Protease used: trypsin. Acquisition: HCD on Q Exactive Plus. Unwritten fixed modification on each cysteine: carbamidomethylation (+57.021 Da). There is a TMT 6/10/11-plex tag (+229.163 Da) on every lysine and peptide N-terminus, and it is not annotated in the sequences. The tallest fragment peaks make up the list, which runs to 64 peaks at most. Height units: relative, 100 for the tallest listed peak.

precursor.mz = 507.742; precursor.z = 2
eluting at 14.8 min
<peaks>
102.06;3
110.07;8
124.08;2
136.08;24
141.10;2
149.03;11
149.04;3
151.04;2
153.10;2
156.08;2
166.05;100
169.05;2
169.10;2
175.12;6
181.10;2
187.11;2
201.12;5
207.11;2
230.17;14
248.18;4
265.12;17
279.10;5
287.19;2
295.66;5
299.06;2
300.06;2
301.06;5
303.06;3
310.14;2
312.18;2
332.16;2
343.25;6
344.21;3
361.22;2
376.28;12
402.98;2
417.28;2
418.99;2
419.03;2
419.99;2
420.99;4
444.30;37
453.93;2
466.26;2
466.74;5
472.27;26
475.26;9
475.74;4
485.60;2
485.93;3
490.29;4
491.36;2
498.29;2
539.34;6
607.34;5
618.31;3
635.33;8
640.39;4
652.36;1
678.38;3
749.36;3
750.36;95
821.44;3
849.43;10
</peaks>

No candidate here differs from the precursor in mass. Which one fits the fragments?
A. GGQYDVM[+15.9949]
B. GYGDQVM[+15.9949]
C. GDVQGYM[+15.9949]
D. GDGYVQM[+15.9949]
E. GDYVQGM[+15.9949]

Select A (GGQYDVM[+15.9949]). The b and y ions that match come to 8 for A, 5 for B, 3 for C, 3 for D and 3 for E.

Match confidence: very strong, 99%
Assignments: 102.06 = y1-CH4SO | 136.08 = Imm-Y | 166.05 = y1 | 201.12 = y2-CH4SO | 230.17 = cleaved tag | 265.12 = y2 | 279.10 = internal-YD | 287.19 = b1 | 344.21 = b2 | 472.27 = b3 | 475.74 = p-CH4SO^2+ | 607.34 = a4 | 618.31 = b4-NH3 | 635.33 = b4 | 750.36 = b5 | 821.44 = a6 | 849.43 = b6